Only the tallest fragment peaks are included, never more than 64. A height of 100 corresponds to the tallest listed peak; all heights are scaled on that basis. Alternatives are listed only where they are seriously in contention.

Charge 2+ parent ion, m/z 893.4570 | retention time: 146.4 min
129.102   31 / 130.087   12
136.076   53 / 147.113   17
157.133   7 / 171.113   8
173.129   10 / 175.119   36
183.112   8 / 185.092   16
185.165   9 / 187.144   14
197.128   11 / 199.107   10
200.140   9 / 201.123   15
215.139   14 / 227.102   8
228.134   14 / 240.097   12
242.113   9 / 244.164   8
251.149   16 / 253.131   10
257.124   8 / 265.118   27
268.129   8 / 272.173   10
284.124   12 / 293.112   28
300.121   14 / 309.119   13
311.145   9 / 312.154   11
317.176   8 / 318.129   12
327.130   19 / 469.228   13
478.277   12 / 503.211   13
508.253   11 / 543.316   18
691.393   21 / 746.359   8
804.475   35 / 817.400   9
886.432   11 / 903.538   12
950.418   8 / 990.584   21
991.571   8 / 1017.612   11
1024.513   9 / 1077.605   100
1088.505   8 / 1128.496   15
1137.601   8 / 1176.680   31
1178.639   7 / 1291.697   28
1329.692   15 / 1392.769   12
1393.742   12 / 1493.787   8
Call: YETTDVSSVINVGFVR
ID confidence: 99%
Lower-ranked matches: none
PTMs: none | Elemental formula: C79H124N20O27 | Precursor error: +2.8 ppm | Matched intensity: 47% | Backbone bonds with an ion: 11 of 15 | Species: Schistosoma mansoni | Observed mass: 1784.899 Da
Matched peaks:
175.119 → y1
478.277 → y4
691.393 → y6
804.475 → y7
903.538 → y8
990.584 → y9
1077.605 → y10
1176.680 → y11
1291.697 → y12
1392.769 → y13
1493.787 → y14
293.112 → b2
265.118 → a2
200.140 → int(IN-CO)
228.134 → int(IN)
300.121 → int(TTD-H2O)
318.129 → int(TTD)
136.076 → Y immonium

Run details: The sample was obtained from Schistosoma mansoni. Experimental condition: material: male posterior third (back end); time: adult, 45 days after mouse infection; sex: male. The proteins underwent trypsin digestion.